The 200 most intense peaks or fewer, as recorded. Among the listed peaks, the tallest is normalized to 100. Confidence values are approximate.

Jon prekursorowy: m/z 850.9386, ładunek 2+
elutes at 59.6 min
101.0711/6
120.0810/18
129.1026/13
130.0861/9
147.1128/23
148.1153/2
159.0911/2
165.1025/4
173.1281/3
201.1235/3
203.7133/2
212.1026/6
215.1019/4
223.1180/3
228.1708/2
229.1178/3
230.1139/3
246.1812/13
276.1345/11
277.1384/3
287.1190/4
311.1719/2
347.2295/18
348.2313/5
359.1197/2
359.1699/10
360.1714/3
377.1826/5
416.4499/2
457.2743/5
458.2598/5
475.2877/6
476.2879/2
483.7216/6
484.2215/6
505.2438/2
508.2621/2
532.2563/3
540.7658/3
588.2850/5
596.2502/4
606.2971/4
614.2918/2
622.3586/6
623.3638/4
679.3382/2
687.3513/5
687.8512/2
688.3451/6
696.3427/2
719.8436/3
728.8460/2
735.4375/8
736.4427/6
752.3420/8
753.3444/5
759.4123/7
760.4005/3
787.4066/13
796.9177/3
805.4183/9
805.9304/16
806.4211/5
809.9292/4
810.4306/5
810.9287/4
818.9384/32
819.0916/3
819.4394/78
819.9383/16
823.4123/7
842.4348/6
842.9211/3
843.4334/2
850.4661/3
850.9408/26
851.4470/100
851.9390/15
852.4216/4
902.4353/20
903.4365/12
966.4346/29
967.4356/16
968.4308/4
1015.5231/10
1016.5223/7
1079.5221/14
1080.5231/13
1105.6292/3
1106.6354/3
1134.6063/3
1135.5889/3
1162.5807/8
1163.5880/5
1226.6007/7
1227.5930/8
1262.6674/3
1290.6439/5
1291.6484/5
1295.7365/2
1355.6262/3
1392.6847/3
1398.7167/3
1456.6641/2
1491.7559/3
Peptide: M[+15.9949]RYEGVVDIFQTVK [confident]
Mods: oxidation on M1
Calculated monoisotopic mass: 1699.8603 Da
Precursor mass error: +1.4 ppm
Share of listed intensity explained: 49%
Backbone bonds with an ion: 8 of 13
Order not fixed by the main ion series: M1-E4, G5-V6, V7-D8
Explained peaks: 147.1128 (y1), 246.1812 (y2), 347.2295 (y3), 475.2877 (y4), 622.3586 (y5), 735.4375 (y6), 1105.6292 (y10), 596.2502 (b4), 752.3420 (b6), 966.4346 (b8), 483.7216 (b8++), 1079.5221 (b9), 129.1026 (y1-H2O), 130.0861 (y1-NH3), 228.1708 (y2-H2O), 457.2743 (y4-H2O), 458.2598 (y4-NH3), 287.1190 (b2-NH3), 688.3451 (b6-CH4SO), 787.4066 (b7-CH4SO), 902.4353 (b8-CH4SO), 1015.5231 (b9-CH4SO), 1290.6439 (b11-CH4SO), 719.8436 (b12-NH3++), 818.9384 (precursor-CH4SO++), 850.9408 (precursor++), 359.1699 (internal FQT-H2O), 377.1826 (internal FQT), 101.0711 (immonium Q), 120.0810 (immonium F), 148.1153 (y1 iso1), 348.2313 (y3 iso1), 360.1714 (internal FQT-H2O iso1), 476.2879 (y4 iso1), 484.2215 (b8++ iso1), 623.3638 (y5 iso1), 736.4427 (y6 iso1), 753.3444 (b6 iso1), 903.4365 (b8-CH4SO iso1), 967.4356 (b8 iso1), 968.4308 (b8 iso2), 1016.5223 (b9-CH4SO iso1), 1080.5231 (b9 iso1), 1106.6354 (y10 iso1), 1291.6484 (b11-CH4SO iso1)

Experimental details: Species listed for the study: Mus musculus and Rattus norvegicus. Experimental condition: genotype: T178B knockdown (shRNA); treatment: affinity purification with anti-PTPRS; method: Q Exactive HF-X, HCD top25. Proteins were proteolysed with trypsin.